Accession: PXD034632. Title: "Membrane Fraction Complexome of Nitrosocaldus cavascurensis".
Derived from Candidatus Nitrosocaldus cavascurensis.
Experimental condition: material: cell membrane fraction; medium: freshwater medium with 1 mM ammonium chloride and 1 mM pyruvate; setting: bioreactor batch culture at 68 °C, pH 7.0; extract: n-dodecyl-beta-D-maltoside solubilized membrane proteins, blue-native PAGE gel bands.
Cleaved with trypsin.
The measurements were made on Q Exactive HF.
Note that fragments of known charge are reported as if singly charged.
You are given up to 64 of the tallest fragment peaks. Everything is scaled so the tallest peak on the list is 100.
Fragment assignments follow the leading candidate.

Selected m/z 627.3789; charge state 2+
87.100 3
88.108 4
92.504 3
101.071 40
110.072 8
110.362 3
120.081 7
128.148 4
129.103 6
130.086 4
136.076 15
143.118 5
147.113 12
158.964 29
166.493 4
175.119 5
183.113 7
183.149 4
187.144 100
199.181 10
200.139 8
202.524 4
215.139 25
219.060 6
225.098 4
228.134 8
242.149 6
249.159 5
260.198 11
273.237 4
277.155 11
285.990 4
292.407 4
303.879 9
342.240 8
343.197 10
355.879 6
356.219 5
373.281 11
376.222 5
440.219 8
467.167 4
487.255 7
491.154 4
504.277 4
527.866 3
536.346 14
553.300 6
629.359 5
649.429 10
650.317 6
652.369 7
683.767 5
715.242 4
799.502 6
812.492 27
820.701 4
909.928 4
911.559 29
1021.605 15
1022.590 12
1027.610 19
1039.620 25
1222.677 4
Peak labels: 101.071 imm(Q) | 129.103 y1-H2O | 130.086 y1-NH3 | 136.076 imm(Y) | 147.113 y1 | 187.144 a2 | 200.139 int(QV-CO) | 215.139 b2 | 228.134 int(QV) | 242.149 int(LQ) | 249.159 int(YL-CO) | 260.198 y2 | 277.155 int(YL) | 343.197 b3 | 373.281 y3 | 376.222 int(VYL) | 440.219 int(YLY) | 504.277 int(LQVY) | 536.346 y4 | 553.300 int(YLYL) | 649.429 y5 | 812.492 y6 | 911.559 y7 | 1022.590 y8-NH3 | 1039.620 y8
Leading candidate: TLQVYLYLLK (confident)
Modified residues: none | Chemical formula: C62H100N12O15 | Explained intensity: 63% | From protein: Regulatory protein, ArsR (NCAV_0538, A0A2K5AQ01) | Protein positions: 14-23 | Organism: Candidatus Nitrosocaldus | Neutral mass: 1252.743 Da | Residues whose order the peaks leave open: T1-L2